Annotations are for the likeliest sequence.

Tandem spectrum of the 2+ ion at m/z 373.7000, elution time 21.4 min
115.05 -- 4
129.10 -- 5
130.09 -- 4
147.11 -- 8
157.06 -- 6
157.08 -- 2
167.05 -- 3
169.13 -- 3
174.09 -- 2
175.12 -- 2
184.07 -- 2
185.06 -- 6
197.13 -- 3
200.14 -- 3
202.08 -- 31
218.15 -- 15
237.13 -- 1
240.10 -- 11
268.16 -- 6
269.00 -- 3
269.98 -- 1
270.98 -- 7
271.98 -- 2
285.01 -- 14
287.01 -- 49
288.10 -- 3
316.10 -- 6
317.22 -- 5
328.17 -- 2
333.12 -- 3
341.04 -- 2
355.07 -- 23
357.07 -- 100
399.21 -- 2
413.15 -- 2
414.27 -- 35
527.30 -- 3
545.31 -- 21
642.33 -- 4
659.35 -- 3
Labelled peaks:
147.11 y1 +K
218.15 y2 +A
317.22 y3 +V
414.27 y4 +P
545.31 y5 +M
659.35 y6 +N
202.08 b2 +SN
333.12 b3 +M
129.10 y1-H2O
130.09 y1-NH3
200.14 y2-H2O
642.33 y6-NH3
184.07 b2-H2O
185.06 b2-NH3
316.10 b3-NH3
413.15 b4-NH3
174.09 a2
268.16 int PVA
328.17 int MPV
399.21 int MPVA
Leading candidate: SNMPVAK
Reliability: good
Other candidates: none
PTMs: none
Elemental formula: C31H55N9O10S
Calculated monoisotopic mass: 745.3793 Da
Precursor mass error: +8.3 ppm
Explained intensity: 41%
Backbone bonds with an ion: 6 of 6
Protein match: Glutamyl aminopeptidase (ENPEP, Q07075)
Observed mass: 745.385 Da

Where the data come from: The origin of the sample is Homo sapiens. MS2 fragmentation method: HCD.